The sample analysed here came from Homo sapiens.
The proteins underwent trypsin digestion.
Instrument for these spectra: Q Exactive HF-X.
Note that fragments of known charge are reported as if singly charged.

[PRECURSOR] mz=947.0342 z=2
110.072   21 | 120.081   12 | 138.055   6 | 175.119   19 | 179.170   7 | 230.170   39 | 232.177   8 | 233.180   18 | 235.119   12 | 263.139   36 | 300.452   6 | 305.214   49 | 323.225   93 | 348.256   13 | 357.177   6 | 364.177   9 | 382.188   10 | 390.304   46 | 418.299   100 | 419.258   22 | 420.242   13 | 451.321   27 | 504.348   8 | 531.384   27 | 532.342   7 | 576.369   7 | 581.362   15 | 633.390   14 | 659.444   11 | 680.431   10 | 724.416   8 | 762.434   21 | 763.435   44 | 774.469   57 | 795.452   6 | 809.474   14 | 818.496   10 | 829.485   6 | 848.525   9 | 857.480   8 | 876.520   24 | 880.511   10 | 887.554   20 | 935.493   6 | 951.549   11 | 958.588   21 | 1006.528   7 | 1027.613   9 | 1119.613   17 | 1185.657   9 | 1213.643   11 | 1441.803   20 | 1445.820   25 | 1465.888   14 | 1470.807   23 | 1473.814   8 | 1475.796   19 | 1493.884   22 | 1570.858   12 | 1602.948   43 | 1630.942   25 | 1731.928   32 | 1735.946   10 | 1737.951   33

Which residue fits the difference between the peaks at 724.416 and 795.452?
Gap 71.036: alanine (A), residue mass 71.037.

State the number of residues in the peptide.
12 residues in total.

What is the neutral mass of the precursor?
A neutral mass of 1892.054 Da follows from (m/z − 1.00728) × 2.

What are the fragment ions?
451.32 y1; 724.42 y4; 795.45 y5; 1213.64 y9; 418.30 b1; 581.36 b2; 680.43 b3; 809.47 b4; 880.51 b5; 951.55 b6; 390.30 a1; 120.08 imm. F; 305.21 whole tag

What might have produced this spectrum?
[+304.2071]-LYVEAAFAGESK[+304.2071]
Match confidence: 99%

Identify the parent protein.
Neprilysin (MME, P08473), residues 426 to 437.

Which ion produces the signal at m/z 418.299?
At m/z 418.299 the ion is b1, which denotes the first residue (L), charge 1+.

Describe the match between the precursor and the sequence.
Error -0.1 ppm vs. calculated m/z 947.0343.

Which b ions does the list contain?
b1, b2, b3, b4, b5 and b6.